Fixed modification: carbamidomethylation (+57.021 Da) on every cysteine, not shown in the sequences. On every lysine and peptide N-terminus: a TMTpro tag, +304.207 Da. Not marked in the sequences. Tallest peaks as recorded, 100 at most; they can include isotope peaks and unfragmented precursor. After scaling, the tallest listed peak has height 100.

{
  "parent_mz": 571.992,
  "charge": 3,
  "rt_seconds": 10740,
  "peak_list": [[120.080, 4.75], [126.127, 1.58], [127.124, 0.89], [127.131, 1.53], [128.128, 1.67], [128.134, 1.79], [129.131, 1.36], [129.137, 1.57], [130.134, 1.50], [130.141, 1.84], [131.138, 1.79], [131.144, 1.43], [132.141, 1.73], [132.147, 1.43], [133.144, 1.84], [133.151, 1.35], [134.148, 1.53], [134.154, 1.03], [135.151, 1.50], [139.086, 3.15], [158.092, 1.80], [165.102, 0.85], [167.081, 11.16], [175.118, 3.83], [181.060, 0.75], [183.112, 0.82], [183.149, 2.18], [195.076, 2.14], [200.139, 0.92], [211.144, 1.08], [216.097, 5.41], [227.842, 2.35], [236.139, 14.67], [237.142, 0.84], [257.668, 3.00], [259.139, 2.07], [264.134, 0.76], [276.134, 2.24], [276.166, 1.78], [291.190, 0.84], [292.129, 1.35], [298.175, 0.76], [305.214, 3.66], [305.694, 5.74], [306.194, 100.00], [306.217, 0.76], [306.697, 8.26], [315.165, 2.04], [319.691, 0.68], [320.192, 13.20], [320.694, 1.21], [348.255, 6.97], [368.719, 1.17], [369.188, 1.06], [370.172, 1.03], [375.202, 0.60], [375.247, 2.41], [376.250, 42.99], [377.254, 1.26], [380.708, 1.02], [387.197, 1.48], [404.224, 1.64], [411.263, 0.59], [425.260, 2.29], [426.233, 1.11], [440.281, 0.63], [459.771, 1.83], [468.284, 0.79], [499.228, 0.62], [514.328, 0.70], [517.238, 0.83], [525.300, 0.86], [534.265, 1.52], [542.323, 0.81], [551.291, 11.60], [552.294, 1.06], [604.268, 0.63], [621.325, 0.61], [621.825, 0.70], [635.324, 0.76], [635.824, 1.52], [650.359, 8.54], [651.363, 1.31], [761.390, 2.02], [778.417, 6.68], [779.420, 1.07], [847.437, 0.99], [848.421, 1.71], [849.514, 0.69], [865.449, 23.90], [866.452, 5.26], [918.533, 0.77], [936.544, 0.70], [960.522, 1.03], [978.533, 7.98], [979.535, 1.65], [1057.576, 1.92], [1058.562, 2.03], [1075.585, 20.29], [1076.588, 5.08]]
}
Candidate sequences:
* APS[Dehydrated]PPLSQVFQTR	85%
* another sequence or form	15%
Formula: C72[13C]7H125N19[15N]2O21; Calculated monoisotopic mass: 1712.9534 Da; Bonds covered: 11 of 12; Protein match: Eukaryotic translation initiation factor 4E transporter (EIF4ENIF1, Q9NRA8); Location: 562-574; Measured neutral mass: 1712.954 Da; Residues whose order the peaks leave open: P2-S3
Fragment assignments: 175.12 is y(1), 276.17 is y(2), 404.22 is y(3), 551.29 is y(4), 650.36 is y(5), 778.42 is y(6), 865.45 is y(7), 978.53 is y(8), 1075.59 is y(9), 376.25 is b(1), 542.32 is b(3), 849.51 is b(6), 936.54 is b(7), 158.09 is y(1)-NH3, 259.14 is y(2)-NH3, 387.20 is y(3)-NH3, 534.27 is y(4)-NH3, 761.39 is y(6)-NH3, 380.71 is y(6)-H2O++, 847.44 is y(7)-H2O, 848.42 is y(7)-NH3, 960.52 is y(8)-H2O, 1057.58 is y(9)-H2O, 1058.56 is y(9)-NH3, 918.53 is b(7)-H2O, 348.26 is a(1), 514.33 is a(3), 139.09 is int(PS[Dehydrated]-CO), 167.08 is int(PS[Dehydrated]), 183.15 is int(PL-CO), 211.14 is int(PL), 216.10 is int(SQ), 264.13 is int(PS[Dehydrated]P), 276.13 is int(FQ), 298.18 is int(PLS), 315.17 is int(SQV), 375.20 is int(QVF), 426.23 is int(PLSQ), 525.30 is int(PLSQV), 120.08 is imm F, 305.21 is tag ion, 126.13 is reporter, 127.12 is reporter, 127.13 is reporter, 128.13 is reporter, 128.13 is reporter, 129.13 is reporter, 129.14 is reporter, 130.13 is reporter, 130.14 is reporter, 131.14 is reporter, 131.14 is reporter, 132.14 is reporter, 132.15 is reporter, 133.14 is reporter, 133.15 is reporter, 134.15 is reporter, 134.15 is reporter, 135.15 is reporter, 306.22 is tag ion 13C, 377.25 is b(1) 13C, 552.29 is y(4) 13C, 651.36 is y(5) 13C, 779.42 is y(6) 13C, 866.45 is y(7) 13C, 979.54 is y(8) 13C, 1076.59 is y(9) 13C

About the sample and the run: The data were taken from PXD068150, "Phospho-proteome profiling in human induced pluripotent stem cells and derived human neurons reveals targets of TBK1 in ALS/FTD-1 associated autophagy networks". Sample species: Homo sapiens. Conditions of this sample: method: TMTpro 18-plex, Orbitrap HCD MS2. enzyme=trypsin. The peptide ions were fragmented by HCD.